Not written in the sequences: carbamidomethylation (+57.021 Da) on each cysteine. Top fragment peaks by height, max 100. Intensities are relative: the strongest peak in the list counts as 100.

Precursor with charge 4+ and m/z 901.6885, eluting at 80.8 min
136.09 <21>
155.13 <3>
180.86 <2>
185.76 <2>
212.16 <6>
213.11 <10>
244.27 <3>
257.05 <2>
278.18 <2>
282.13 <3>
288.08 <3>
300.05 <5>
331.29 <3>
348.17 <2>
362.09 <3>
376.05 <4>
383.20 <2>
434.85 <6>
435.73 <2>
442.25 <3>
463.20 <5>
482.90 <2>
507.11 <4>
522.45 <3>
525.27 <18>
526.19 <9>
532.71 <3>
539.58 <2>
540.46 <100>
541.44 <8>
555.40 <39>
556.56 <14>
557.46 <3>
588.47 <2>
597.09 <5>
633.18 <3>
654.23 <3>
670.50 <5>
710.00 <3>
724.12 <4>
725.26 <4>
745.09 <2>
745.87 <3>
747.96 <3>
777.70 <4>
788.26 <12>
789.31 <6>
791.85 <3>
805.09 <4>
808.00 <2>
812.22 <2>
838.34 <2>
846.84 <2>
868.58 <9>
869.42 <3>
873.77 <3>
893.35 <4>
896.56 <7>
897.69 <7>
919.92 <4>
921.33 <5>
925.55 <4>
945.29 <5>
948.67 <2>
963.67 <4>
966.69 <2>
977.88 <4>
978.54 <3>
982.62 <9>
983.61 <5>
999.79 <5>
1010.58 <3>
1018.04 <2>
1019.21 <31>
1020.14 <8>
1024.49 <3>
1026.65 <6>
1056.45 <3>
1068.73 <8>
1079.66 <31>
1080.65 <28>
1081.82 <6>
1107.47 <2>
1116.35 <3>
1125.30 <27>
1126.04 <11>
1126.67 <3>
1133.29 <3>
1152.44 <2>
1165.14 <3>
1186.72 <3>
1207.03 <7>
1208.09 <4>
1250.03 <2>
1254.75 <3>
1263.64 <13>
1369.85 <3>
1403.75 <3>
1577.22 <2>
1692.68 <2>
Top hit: TPYPVDDPNIDEPRGPGSEPDYLPGGPTDPGIRL
Confidence: very likely, 90%
PTMs: none
Elemental formula: C159H239N41O55
Mass error: +2.3 ppm
Explained intensity: 47%
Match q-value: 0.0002
Protein: Uncharacterized protein (KEC54_04410, A0A1P8QK80)
Species: Methylorubrum extorquens
Fragment matches:
y11++ 540.46
y5 555.40
y11 1079.66
b19++ 1019.21
b21++ 1125.30
Imm-Y 136.09
y5 isotope 556.56
b7 788.26
y8 868.58
y10 982.62
b7 isotope 789.31
y10 isotope 983.61
y6 670.50
y9 925.55
y8 isotope 869.42

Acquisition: Sample: Methylorubrum extorquens PA1. Proteins were subjected to digestion with trypsin. Mass spectrometer: Orbitrap Fusion. Fragmentation method: HCD. Fragment tolerance: 0.5 m/z.